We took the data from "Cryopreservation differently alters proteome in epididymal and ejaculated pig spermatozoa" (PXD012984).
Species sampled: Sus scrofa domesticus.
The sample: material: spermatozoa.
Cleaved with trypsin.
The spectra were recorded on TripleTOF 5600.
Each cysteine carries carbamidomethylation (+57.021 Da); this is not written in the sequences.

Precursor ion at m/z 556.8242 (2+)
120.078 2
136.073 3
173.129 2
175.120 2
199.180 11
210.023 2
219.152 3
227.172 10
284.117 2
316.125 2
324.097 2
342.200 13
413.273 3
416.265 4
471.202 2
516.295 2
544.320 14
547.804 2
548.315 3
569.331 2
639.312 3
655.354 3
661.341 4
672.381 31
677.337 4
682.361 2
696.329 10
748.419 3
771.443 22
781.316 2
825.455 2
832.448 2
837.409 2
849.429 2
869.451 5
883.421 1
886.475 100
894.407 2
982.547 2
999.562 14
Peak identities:
mz,ion
175.120,y1
199.180,a2
227.172,b2
342.200,b3
416.265,y3
544.320,y4
548.315,prec-NH3^2
569.331,b5
655.354,y5-NH3
672.381,y5
771.443,y6
825.455,b7
869.451,y7-NH3
886.475,y7
982.547,y8-NH3
999.562,y8
Match: LLDVQQQLR, probability 0.99
Elemental formula: C48H85N15O15
Theoretical neutral mass: 1111.6350 Da
Precursor error: -1.0 ppm
Intensity explained: 79%
Cleavages seen: 8 of 8
Measured neutral mass: 1111.634 Da
Residues whose order the peaks leave open: none